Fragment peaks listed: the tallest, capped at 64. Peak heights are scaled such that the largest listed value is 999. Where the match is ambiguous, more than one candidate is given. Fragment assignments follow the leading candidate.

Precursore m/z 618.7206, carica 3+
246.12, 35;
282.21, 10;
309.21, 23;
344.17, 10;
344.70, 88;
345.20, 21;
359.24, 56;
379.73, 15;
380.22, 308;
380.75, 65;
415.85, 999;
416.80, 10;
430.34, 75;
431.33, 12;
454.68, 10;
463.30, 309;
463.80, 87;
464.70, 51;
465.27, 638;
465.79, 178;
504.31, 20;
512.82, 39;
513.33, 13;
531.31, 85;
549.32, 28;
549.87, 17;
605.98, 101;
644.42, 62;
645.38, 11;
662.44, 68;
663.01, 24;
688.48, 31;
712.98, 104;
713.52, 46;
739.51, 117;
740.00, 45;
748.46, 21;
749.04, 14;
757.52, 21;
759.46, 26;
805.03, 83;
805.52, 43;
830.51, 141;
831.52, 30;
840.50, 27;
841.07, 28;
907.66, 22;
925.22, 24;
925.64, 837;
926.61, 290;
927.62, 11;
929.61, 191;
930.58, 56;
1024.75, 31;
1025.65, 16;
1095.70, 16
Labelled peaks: b6^2+ 415.85, y9 925.64, b7^2+ 465.27, y9^2+ 463.30, b5^2+ 380.22, y9 M+1 926.61, b7 929.61, b6 830.51, y7-H2O or b13-H2O^2+ 739.51, b12^2+ 712.98, b10^2+ 605.98, b4^2+ 344.70, y5 531.31, b14^2+ 805.03, y4 430.34, b11^2+ 662.44, y6 644.42, y3 359.24, b7 M+1 930.58, y10^2+ 512.82, y2 246.12, b4 688.48, y10 1024.75, b9^2+ 549.32, b15^2+ 840.50, b5 759.46, b13^2+ 748.46, y7 757.52, b2 504.31, y10 M+1 1025.65, y11 1095.70, y4 M+1 431.33, y6 M+1 645.38
Top candidate: [TMTpro]-QALAAAVPALLTALAR
Confidence in the match: 99%
Lower-ranked matches: none in contention
Modifications: a TMTpro tag on the N-terminus
Chemical formula: C78[13C]7H149N21[15N]2O22
Calculated monoisotopic mass: 1853.1423 Da
Bonds covered: 12 of 15
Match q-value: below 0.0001
Taxon: Streptomyces formicae
Residues the ladder does not order: Q1-A2, L3-A4, P8-A9

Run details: The sample was sourced from Streptomyces formicae. Sample conditions: material: whole-cell biomass; medium: SFM agar; time: 5 days growth. Proteolytic enzyme: trypsin. Instrument used: Orbitrap Eclipse. Fragmentation used: CID. Low-resolution MS/MS; allow 0.5 m/z on fragment masses.